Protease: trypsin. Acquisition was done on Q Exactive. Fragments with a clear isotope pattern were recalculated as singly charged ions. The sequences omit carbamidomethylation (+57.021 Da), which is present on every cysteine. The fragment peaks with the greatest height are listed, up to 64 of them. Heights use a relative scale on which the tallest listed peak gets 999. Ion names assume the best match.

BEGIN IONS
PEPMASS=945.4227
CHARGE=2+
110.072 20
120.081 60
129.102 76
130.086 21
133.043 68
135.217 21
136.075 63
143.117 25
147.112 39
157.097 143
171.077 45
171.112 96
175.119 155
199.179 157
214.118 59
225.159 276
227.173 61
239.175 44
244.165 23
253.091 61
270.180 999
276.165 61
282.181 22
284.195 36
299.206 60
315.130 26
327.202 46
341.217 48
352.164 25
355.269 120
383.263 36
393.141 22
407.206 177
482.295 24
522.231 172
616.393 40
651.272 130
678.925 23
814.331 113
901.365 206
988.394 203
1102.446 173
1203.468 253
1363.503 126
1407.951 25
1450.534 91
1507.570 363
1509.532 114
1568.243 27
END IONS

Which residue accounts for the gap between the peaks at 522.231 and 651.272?
Here the gap is 129.041, a match for glutamate (E) with its residue mass of 129.043.

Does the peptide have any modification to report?
No, nothing to report.

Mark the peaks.
y(1) = 175.119, y(2) = 276.165, y(3) = 407.206, y(4) = 522.231, y(5) = 651.272, y(6) = 814.331, y(7) = 901.365, y(8) = 988.394, y(9) = 1102.446, y(10) = 1203.468, y(11) = 1363.503, y(12) = 1450.534, y(13) = 1507.570, b(2) = 157.097, b(3) = 270.180, b(4) = 383.263, a(2) = 129.102, a(4) = 355.269, internal GL-CO = 143.117, internal GL = 171.112, internal LI-CO = 199.179, internal LI = 227.173, internal GLI = 284.195, internal GLIG = 341.217, Imm-C(cam) = 133.043, Imm-Y = 136.075

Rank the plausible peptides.
VGLIGSCTNSSYEDMTR
P(correct): 99%
Also possible: n/a

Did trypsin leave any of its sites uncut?
No site was missed.